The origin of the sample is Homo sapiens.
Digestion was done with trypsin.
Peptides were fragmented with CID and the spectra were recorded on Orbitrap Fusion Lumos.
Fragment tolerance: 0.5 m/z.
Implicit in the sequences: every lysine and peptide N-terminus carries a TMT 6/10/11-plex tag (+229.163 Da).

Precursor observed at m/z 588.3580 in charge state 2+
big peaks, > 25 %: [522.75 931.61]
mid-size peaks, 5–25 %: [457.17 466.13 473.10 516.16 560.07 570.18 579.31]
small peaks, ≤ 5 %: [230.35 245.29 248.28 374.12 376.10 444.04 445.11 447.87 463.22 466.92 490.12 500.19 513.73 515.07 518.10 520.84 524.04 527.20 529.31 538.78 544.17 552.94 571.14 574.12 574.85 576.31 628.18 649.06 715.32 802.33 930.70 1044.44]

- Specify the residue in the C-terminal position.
  Leucine or isoleucine, L/I.

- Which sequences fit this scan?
  IALTSSELL
ID confidence: 99%
Next best: none in contention

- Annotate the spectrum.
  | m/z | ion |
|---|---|
| 245.29 | y2 |
| 374.12 | y3 |
| 527.20 | b3 |
| 579.31 | precursor-18(2+) |
| 931.61 | b7 |

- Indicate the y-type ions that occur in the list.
  y2 and y3.